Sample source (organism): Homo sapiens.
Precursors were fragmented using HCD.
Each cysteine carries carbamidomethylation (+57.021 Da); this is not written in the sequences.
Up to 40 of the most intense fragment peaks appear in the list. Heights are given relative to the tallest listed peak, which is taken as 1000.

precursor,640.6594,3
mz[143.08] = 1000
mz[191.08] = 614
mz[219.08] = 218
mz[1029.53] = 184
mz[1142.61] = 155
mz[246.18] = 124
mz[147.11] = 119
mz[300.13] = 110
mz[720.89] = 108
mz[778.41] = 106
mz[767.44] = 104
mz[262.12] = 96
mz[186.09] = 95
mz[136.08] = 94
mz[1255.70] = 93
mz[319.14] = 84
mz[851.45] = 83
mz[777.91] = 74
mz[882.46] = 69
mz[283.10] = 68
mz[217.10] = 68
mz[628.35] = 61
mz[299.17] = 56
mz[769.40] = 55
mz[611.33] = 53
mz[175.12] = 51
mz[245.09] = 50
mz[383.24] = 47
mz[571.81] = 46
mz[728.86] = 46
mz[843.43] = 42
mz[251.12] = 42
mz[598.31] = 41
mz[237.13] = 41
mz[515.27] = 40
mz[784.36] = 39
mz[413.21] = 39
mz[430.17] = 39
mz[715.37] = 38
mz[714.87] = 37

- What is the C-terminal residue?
  Residue: lysine (K).

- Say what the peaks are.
  y1 +K: 147.11
y2 +V: 246.18
y3 +H: 383.24
y5 +PM: 611.33
y6 +R: 767.44
y7 +D: 882.46
y8 +F: 1029.53
y8 2+: 515.27
y9 +L: 1142.61
y9 2+: 571.81
y10 +L: 1255.70
y10 2+: 628.35
y12 2+ +GQ: 720.89
y13 2+ +N: 777.91
y14 2+ +F: 851.45
b2 +SM: 219.08
y13-NH3 2+: 769.40
a2: 191.08
int. GQ: 186.09
int. HV: 237.13
int. FN: 262.12
int. GQL: 299.17
int. NGQ: 300.13
int. FNG: 319.14
int. NGQL: 413.21
y13 2+ 13C: 778.41

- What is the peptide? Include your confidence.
  SMFNGQLLFDRPMHVK
Probability: 0.99

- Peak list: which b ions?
  b2.

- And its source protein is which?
  Heterogeneous nuclear ribonucleoprotein M (HNRNPM, P52272), residues 262 to 277.